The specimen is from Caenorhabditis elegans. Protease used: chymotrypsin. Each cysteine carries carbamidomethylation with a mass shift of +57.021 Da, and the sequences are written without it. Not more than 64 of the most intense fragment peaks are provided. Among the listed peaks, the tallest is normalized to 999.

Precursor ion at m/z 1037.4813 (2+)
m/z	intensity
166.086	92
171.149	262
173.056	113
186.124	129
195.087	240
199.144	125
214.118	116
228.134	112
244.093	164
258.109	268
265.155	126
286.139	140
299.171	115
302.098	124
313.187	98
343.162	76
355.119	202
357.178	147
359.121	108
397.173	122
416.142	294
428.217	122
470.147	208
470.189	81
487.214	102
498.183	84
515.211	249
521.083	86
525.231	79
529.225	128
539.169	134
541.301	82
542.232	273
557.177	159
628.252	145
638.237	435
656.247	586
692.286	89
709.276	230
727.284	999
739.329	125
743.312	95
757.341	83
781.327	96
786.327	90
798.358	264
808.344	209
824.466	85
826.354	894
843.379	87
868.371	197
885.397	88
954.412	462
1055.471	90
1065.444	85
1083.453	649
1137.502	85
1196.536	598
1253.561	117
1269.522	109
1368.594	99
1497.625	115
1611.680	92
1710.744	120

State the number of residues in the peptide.
Residue count: 19.

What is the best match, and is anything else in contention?
GHCDSVAVQEIGDENVVVF, secure

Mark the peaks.
166.086 (y(1)) | 265.155 (y(2)) | 195.087 (b(2)) | 355.119 (b(3)) | 470.147 (b(4)) | 557.177 (b(5)) | 656.247 (b(6)) | 727.284 (b(7)) | 826.354 (b(8)) | 954.412 (b(9)) | 1083.453 (b(10)) | 542.232 (b(10)^2) | 1196.536 (b(11)) | 1253.561 (b(12)) | 1368.594 (b(13)) | 1497.625 (b(14)) | 1611.680 (b(15)) | 1710.744 (b(16)) | 539.169 (b(5)-H2O) | 638.237 (b(6)-H2O) | 709.276 (b(7)-H2O) | 808.344 (b(8)-H2O) | 1065.444 (b(10)-H2O) | 628.252 (a(6)) | 798.358 (a(8)) | 171.149 (VV-CO internal) | 173.056 (GD internal) | 186.124 (NV-CO internal) | 199.144 (VV internal) | 214.118 (NV internal) | 228.134 (VQ internal) | 244.093 (EN internal) | 258.109 (QE internal) | 286.139 (IGD internal) | 299.171 (AVQ internal) | 302.098 (GDE internal) | 313.187 (NVV internal) | 343.162 (ENV internal) | 357.178 (VQE internal) | 359.121 (DEN internal) | 416.142 (GDEN internal) | 428.217 (AVQE internal)

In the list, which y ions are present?
y1 and y2.

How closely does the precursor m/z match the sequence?
Computed m/z 1037.4809, giving +0.4 ppm error.

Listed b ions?
b2, b3, b4, b5, b6, b7, b8, b9, b10, b11, b12, b13, b14, b15 and b16.

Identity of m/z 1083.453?
m/z 1083.453 is due to b(10), that is, the first 10 residues (GHCDSVAVQE), charge 1+.